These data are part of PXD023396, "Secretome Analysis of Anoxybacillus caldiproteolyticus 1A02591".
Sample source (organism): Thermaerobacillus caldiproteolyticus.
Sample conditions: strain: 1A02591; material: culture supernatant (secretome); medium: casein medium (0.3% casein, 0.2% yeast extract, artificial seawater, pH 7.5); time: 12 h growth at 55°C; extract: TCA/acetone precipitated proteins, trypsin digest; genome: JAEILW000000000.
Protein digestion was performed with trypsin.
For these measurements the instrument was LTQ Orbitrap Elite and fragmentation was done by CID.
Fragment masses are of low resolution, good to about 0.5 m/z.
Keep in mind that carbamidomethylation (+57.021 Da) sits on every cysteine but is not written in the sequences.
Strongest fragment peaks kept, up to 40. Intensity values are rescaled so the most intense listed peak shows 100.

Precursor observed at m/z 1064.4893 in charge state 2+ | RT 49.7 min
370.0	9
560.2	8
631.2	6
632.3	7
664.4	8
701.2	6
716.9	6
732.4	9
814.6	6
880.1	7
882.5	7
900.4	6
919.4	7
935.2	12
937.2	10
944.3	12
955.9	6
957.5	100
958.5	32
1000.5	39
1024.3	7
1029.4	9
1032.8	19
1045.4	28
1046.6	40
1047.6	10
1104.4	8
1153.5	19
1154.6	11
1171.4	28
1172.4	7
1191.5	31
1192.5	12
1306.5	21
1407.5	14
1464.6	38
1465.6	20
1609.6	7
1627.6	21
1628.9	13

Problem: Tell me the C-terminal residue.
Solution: Lysine, symbol K.

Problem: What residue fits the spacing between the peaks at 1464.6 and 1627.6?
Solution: The gap comes to 163.0. The residue that fits is tyrosine (Y), residue mass 163.1.

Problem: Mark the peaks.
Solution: 370.0: b3 | 560.2: y5 | 631.2: y6 | 664.4: b5 | 732.4: y7 | 814.6: y15^2 | 880.1: y16^2 | 919.4: b8-18 | 937.2: b8 | 944.3: y17^2 | 957.5: y9 | 958.5: y9+i | 1024.3: b9 | 1104.4: y10 | 1153.5: b10-18 | 1154.6: b10-18+i | 1171.4: b10 | 1172.4: b10+i | 1191.5: y11 | 1192.5: y11+i | 1306.5: y12 | 1407.5: y13 | 1464.6: y14 | 1465.6: y14+i | 1609.6: y15-18 | 1627.6: y15

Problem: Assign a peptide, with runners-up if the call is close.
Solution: LQQMYGTDSM[Oxidation]PQTAENVAK
Reliability: very high, 99%

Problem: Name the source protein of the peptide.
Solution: acetyl-CoA C-acyltransferase (HNR31_001949, A0A7V9Z701), residues 155 to 173.